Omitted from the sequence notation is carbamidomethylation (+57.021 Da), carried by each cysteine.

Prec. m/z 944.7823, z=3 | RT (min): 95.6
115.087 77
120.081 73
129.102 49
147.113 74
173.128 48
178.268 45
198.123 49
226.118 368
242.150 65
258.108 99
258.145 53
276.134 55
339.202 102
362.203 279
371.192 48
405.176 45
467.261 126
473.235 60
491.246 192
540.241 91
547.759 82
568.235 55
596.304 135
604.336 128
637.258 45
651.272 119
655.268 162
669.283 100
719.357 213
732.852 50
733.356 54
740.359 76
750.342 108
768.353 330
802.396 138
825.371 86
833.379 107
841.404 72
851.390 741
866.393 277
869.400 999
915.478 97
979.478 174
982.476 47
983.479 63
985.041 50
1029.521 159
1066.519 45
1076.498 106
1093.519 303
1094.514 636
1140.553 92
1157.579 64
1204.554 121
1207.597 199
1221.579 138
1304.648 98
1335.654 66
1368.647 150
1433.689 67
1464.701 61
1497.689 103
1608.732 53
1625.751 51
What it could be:
1) TVSHDDLTPQIQEFQNLM(+15.99)DLESQK | 99%
Chemical formula: C120H190N32O45S
Error: -1.2 ppm
Backbone bonds with an ion: 17 of 23
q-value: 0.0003
Order taken from the database: T1-D5, P9-Q10, S22-Q23
Peak labels: 147.113 -> y(1), 362.203 -> y(3), 491.246 -> y(4), 604.336 -> y(5), 719.357 -> y(6), 866.393 -> y(7), 979.478 -> y(8), 1093.519 -> y(9), 1221.579 -> y(10), 1368.647 -> y(11), 1497.689 -> y(12), 1625.751 -> y(13), 982.476 -> y(16)++, 540.241 -> b(5), 655.268 -> b(6), 768.353 -> b(7), 869.400 -> b(8), 1094.514 -> b(10), 547.759 -> b(10)++, 1207.597 -> b(11), 1335.654 -> b(12), 1464.701 -> b(13), 732.852 -> b(13)++, 129.102 -> y(1)-H2O, 258.145 -> y(2)-NH3, 473.235 -> y(4)-H2O, 802.396 -> y(7)-CH4SO, 915.478 -> y(8)-CH4SO, 1029.521 -> y(9)-CH4SO, 1157.579 -> y(10)-CH4SO, 1304.648 -> y(11)-CH4SO, 1433.689 -> y(12)-CH4SO, 1608.732 -> y(13)-NH3, 637.258 -> b(6)-H2O, 750.342 -> b(7)-H2O, 851.390 -> b(8)-H2O, 1076.498 -> b(10)-H2O, 173.128 -> a(2), 740.359 -> a(7), 841.404 -> a(8), 1066.519 -> a(10), 198.123 -> internal PQ-CO, 226.118 -> internal PQ, 242.150 -> internal QI, 258.108 -> internal QE, 276.134 -> internal FQ, 339.202 -> internal PQI, 371.192 -> internal IQE, 405.176 -> internal QEF, 467.261 -> internal PQIQ, 596.304 -> internal PQIQE, 120.081 -> imm F, 733.356 -> b(13)++ 13C

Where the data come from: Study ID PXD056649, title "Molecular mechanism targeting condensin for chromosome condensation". The biological source of the sample is Saccharomyces cerevisiae. The sample: material: recombinant full-length Sgo1 with condensin holo-complex; treatment: BS3 crosslinking; extract: gel band, GluC then trypsin digest. Enzymatic digestion was performed using trypsin. Which instrument? Orbitrap Fusion Lumos.